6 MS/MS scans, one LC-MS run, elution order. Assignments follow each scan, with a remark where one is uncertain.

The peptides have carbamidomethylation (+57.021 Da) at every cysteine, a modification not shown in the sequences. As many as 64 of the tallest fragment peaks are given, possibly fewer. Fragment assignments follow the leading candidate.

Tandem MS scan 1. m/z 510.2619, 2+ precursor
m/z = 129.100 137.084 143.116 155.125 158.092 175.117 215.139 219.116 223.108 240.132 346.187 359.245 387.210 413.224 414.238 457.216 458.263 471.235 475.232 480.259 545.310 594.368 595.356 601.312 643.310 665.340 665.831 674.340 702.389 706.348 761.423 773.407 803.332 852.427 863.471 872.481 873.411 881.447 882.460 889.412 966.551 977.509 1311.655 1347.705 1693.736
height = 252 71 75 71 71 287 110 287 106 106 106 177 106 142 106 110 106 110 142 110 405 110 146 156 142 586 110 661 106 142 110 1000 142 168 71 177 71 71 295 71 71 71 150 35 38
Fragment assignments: 175.117 [y(1)] | 359.245 [y(3)] | 545.310 [y(5)] | 674.340 [y(6)] | 773.407 [y(7)] | 387.210 [y(7)^2] | 872.481 [y(8)] | 158.092 [y(1)-NH3] | 457.216 [b(4)-H2O] | 219.116 [a(2)]
Leading candidate: M(ox)VVEADLAR, probability 0.95
Chemical formula: C42H74N12O15S | Backbone bonds with an ion: 6 of 8

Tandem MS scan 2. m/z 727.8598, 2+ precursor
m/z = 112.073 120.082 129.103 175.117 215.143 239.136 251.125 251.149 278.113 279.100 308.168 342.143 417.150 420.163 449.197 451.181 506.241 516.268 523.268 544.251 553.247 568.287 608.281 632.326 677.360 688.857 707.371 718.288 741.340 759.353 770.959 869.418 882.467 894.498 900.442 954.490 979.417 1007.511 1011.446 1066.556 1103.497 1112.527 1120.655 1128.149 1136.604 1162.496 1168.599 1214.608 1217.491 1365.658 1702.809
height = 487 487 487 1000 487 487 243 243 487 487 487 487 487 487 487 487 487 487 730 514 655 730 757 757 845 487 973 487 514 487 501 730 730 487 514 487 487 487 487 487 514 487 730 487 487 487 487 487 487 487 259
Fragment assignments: -
Leading candidate: not identified

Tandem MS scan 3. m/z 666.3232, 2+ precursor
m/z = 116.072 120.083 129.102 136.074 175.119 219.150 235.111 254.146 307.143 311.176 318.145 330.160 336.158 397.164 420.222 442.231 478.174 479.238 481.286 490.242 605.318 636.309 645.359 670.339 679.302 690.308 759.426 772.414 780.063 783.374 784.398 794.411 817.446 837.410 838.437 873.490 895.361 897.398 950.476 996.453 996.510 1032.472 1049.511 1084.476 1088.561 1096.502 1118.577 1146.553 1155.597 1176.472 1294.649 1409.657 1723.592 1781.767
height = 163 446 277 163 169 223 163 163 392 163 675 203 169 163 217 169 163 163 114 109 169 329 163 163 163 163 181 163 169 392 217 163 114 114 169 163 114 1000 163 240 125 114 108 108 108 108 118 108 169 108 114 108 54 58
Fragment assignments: 307.143 [y(2)] | 420.222 [y(3)] | 636.309 [y(5)] | 783.374 [y(6)] | 897.398 [y(7)] | 336.158 [b(3)] | 129.102 [y(1)-H2O] | 318.145 [b(3)-H2O] | 679.302 [b(6)-NH3] | 120.083 [immonium F]
Leading candidate: TSFVNFTDICK, probability 0.70 / something else, probability 0.30

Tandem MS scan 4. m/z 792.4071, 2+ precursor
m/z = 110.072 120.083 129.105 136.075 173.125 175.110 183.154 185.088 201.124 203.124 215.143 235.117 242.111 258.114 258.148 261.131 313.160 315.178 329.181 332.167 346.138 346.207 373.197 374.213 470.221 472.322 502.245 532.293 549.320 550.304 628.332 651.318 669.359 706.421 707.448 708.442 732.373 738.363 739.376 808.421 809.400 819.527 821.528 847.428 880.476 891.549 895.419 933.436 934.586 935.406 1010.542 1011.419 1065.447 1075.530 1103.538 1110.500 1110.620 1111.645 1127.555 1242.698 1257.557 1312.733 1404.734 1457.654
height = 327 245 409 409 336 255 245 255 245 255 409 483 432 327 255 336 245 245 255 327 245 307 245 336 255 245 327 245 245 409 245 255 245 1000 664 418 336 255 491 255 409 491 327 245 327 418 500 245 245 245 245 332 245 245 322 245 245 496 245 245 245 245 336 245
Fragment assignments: -
Leading candidate: no confident match

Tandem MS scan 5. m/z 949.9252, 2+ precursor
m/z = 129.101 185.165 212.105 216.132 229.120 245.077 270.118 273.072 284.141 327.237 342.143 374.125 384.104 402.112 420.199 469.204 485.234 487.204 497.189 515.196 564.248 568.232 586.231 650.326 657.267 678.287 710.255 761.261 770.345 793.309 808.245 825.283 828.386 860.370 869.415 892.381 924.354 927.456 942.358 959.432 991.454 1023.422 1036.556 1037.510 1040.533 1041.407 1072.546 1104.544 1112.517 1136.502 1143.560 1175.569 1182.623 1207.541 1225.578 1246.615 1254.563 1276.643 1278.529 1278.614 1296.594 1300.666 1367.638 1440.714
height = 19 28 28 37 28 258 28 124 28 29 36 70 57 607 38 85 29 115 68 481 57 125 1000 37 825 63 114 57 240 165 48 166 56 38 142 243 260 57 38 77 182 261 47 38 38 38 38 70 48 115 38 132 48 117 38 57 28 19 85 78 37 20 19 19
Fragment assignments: -
Leading candidate: unidentified

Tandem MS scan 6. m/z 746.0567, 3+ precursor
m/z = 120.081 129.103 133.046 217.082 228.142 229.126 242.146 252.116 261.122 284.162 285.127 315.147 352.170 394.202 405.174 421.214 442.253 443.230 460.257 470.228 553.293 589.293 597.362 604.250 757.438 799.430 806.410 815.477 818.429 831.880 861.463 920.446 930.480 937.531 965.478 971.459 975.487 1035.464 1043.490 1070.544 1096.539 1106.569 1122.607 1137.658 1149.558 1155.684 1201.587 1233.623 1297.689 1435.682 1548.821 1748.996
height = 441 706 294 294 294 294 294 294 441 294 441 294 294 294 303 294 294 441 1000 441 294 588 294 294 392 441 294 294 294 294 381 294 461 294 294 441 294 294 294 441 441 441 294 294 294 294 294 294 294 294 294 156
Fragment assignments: 460.257 [y(4)] | 589.293 [y(5)] | 920.446 [y(8)] | 1035.464 [y(9)] | 1435.682 [y(13)] | 1548.821 [y(14)] | 443.230 [y(4)-NH3]
Leading candidate: VSIQPYISSILDALM(ox)EPTSR, probability 0.80 / something else, probability 0.20

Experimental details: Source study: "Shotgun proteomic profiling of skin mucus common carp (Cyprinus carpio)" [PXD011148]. Source organism: Cyprinus carpio. Conditions of this sample: material: skin mucus; treatment: Ichthyophthirius multifiliis exposure by cohabitation; time: 9 days post-exposure; group: exposed 9 days. The digest was prepared with trypsin. Instrument of acquisition: TripleTOF 5600.